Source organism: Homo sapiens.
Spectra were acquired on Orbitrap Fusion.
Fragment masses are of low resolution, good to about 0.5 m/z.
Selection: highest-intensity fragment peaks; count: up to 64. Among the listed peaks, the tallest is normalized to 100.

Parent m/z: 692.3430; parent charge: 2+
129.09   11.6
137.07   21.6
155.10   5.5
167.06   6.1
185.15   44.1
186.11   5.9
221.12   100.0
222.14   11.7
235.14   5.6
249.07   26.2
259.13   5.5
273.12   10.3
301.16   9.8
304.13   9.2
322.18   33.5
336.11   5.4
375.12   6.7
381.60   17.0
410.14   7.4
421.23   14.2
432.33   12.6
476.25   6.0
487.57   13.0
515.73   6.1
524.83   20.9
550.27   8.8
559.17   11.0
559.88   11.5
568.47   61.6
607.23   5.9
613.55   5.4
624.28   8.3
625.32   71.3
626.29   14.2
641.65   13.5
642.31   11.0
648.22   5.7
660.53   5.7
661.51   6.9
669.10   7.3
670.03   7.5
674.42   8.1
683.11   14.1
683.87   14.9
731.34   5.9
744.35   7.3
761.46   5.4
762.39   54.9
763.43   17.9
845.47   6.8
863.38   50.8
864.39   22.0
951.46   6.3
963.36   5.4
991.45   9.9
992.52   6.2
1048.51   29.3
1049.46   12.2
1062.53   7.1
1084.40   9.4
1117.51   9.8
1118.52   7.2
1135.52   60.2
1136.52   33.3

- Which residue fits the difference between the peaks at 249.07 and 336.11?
  For a gap of 87.04, the match is serine (S), with residue mass 87.03.

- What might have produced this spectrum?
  {"TFSGQTHGFVHR(+10)": "confident"}

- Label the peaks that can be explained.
  167.06,y1-H2O
185.15,y1
221.12,a2
249.07,b2
304.13,y2-H2O
322.18,y2
336.11,b3
375.12,b4-H2O
381.60,y6²⁺
421.23,y3
432.33,y7²⁺
515.73,y9-H2O²⁺
524.83,y9²⁺
550.27,y4-H2O
568.47,y10²⁺ or y4
607.23,y5-H2O
625.32,y5
626.29,y5 iso1
642.31,y11²⁺
731.34,a7
744.35,y6-H2O
762.39,y6
763.43,y6 iso1
845.47,y7-H2O
863.38,y7
864.39,y7 iso1
963.36,b9
991.45,y8
992.52,y8 iso1
1048.51,y9
1049.46,y9 iso1
1062.53,b10
1117.51,y10-H2O
1135.52,y10
1136.52,y10 iso1

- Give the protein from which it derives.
  Carboxymethylenebutenolidase homolog (CMBL, Q96DG6), residues 206 to 217.

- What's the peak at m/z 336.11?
  It is b3 at m/z 336.11: the first 3 residues (TFS), charge 1+.

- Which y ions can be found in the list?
  y1, y2, y3, y5, y6, y7, y8, y9, y10 and y11.

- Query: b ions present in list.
  b2, b3, b9 and b10.